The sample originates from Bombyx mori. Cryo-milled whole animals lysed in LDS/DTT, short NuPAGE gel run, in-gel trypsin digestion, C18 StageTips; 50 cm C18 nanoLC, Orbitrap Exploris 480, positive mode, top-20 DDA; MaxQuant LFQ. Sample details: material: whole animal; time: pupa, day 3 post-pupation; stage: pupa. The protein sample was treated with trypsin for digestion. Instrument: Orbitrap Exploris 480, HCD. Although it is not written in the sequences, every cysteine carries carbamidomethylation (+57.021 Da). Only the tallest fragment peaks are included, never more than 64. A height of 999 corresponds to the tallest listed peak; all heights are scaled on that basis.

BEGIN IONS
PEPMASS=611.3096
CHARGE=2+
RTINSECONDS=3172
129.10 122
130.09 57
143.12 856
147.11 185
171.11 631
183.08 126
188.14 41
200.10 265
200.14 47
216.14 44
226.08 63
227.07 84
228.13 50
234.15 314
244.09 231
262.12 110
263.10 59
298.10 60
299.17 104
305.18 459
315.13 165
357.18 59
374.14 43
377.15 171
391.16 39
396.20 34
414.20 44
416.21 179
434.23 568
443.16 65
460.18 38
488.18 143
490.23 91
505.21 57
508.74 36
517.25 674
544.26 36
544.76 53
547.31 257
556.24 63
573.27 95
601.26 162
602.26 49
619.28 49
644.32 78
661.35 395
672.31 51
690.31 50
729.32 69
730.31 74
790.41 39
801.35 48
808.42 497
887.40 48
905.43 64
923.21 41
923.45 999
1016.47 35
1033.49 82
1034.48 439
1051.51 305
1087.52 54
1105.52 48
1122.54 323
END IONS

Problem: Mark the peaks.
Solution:
* 923.45 = y(8)
* 143.12 = a(2)
* 517.25 = y(9)-H2O²⁺
* 171.11 = b(2)
* 434.23 = y(4)
* 808.42 = y(7)
* 305.18 = y(3)
* 1034.48 = y(9)-NH3
* 661.35 = y(6)
* 1122.54 = y(10)
* 234.15 = y(2)
* 1051.51 = y(9)
* 200.10 = internal AQ
* 547.31 = y(5)
* 244.09 = internal QD
* 147.11 = y(1)
* 416.21 = y(4)-H2O
* 377.15 = internal DFN
* 315.13 = internal AQD
* 129.10 = y(1)-H2O
* 262.12 = internal FN
* 299.17 = b(3)
* 490.23 = internal DFNI
* 1033.49 = y(9)-H2O
* 644.32 = y(6)-NH3
* 905.43 = y(8)-H2O
* 357.18 = internal NIE
* 263.10 = internal DF
* 505.21 = internal QDFN
* 130.09 = y(1)-NH3
* 228.13 = internal NI
* 1105.52 = y(10)-NH3
* 200.14 = internal NI-CO
* 216.14 = y(2)-H2O
* 414.20 = b(4)
* 391.16 = internal QDF
* 790.41 = y(7)-H2O
* 396.20 = y(7)-NH3²⁺

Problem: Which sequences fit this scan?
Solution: VAQDFNIEASK
Confidence in the match: almost certain, 99%
Alternatives: none